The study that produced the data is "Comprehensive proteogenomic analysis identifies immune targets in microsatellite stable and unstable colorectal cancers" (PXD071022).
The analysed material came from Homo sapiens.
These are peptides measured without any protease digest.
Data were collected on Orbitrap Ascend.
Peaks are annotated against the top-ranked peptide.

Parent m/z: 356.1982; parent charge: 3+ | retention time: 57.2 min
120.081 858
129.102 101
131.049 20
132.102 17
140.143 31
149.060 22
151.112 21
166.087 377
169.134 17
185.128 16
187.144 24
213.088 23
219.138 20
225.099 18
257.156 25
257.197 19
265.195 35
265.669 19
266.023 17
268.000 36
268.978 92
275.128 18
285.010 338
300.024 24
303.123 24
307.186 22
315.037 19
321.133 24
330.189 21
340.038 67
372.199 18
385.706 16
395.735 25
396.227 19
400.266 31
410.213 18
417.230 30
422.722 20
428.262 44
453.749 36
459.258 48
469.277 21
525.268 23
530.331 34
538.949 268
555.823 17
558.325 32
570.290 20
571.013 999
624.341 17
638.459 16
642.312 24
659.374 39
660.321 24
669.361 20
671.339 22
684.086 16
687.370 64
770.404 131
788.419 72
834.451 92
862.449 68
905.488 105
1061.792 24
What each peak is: {"166.087": "y1 +F", "257.197": "b2 +KK", "129.102": "b2++", "459.258": "b4 +SD", "558.325": "b5 +V", "687.370": "b6 +E", "788.419": "b7 +T", "669.361": "b6-H2O", "770.404": "b7-H2O", "385.706": "b7-H2O++", "530.331": "a5", "659.374": "a6", "120.081": "immonium F"}
Candidates, best first:
1) KKSDVETIF (prob. 99%)
Molecular formula: C48H79N11O16 | Matched intensity: 38% | Precursor neutral mass: 1065.573 Da | Residues the ladder does not order: S3-D4